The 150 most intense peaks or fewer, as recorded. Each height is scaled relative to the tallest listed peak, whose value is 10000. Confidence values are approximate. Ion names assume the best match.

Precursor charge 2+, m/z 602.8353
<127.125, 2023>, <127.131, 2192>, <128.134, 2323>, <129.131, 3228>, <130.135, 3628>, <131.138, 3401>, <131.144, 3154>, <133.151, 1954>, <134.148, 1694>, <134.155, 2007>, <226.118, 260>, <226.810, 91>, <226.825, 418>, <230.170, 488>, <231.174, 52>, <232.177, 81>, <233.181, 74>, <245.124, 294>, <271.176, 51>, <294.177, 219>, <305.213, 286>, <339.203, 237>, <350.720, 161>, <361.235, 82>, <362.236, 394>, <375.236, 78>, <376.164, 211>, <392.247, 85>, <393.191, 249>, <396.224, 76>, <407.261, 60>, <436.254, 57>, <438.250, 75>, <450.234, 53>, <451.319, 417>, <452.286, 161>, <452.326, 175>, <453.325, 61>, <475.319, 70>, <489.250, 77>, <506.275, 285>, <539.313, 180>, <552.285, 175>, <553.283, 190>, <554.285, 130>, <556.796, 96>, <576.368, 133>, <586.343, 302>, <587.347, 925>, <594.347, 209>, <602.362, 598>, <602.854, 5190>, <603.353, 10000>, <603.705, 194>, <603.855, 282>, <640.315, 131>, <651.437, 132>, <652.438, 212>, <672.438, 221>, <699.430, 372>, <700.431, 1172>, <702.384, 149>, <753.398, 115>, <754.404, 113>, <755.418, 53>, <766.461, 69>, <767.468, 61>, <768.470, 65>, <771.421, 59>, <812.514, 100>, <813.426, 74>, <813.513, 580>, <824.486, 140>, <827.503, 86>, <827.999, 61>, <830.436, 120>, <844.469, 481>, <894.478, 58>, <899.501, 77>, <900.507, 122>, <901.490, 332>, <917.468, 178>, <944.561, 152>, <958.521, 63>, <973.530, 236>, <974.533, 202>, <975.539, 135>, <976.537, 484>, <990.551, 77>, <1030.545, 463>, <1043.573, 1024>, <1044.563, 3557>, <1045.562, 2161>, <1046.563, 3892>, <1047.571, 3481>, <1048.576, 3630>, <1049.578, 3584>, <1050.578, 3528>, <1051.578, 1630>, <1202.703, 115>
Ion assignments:
reporter ion: 127.125
reporter ion: 127.131
reporter ion: 128.134
reporter ion: 129.131
reporter ion: 130.135
reporter ion: 131.138
reporter ion: 131.144
reporter ion: 133.151
reporter ion: 134.148
reporter ion: 134.155
y(2)-NH3+: 271.176
tag ion: 305.213
y(3)+: 375.236
b(1)+: 392.247
b(2)+: 539.313
b(3)+: 702.384
y(6)+: 813.426
b(4)+: 830.436
b(5)+: 917.468
b(6)+: 1030.545
Match: (+304.21)-SFYQSIR (90%)
PTMs: a TMTpro tag on the N-terminus; Mass error: -1.0 ppm; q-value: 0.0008; Neutral mass: 1203.656 Da; Residues whose order the peaks leave open: none

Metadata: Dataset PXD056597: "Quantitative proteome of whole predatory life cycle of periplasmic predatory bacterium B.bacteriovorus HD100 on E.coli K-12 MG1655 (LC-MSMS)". Species of origin: Bdellovibrio bacteriovorus HD100. Conditions of this sample: strain: HD100 and K-12 MG1655; material: cell pellet; genotype: wild type; medium: Ca/HEPES buffer. The peptides result from digestion with trypsin. Run on Orbitrap Fusion Lumos.